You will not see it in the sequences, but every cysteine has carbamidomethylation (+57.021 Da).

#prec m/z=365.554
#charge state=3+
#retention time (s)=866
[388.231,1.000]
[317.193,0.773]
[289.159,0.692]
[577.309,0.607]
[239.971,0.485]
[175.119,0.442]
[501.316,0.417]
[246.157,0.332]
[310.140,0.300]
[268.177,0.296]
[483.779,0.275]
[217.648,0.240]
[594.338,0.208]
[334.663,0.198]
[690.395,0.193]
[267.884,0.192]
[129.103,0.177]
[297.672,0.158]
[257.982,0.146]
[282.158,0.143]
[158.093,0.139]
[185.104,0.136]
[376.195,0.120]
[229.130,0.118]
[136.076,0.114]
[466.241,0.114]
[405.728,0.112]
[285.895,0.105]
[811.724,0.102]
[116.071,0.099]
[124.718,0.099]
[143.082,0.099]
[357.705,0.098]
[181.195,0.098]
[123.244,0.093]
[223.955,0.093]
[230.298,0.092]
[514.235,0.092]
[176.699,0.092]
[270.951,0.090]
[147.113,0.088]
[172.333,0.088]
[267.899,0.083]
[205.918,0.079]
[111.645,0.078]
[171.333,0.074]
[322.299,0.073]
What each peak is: y1+ at 175.12, y2+ at 246.16, y3+ at 317.19, y4+ at 388.23, y5+ at 501.32, y8++ at 405.73, y9++ at 483.78, b5+ at 594.34, b5++ at 297.67, y1-NH3+ at 158.09, y2-NH3+ at 229.13, b2-NH3+ at 268.18, b5-NH3+ at 577.31, b5-NH3++ at 289.16, b6-NH3+ at 690.40, internal-AA at 143.08, internal-PPD at 310.14, internal-RPPD at 466.24
Match: KRPPDLAAAR (99%)
Modifications: none | Formula: C47H83N17O13 | Calculated monoisotopic mass: 1093.6356 Da | Cleavages seen: 7 of 9 | From protein: ESX-3 secretion system protein EccA3 (eccA3, P9WPI3) | Neutral mass: 1093.640 Da | Stretches of unproven order: P3-D5

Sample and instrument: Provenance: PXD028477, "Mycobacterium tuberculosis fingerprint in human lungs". The study's record names Homo sapiens and Mycobacterium tuberculosis H37Rv. Experimental condition: material: exhaled breath condensate; extract: total protein, trypsin digest. Protease used: trypsin. Spectra were acquired on Q Exactive HF-X.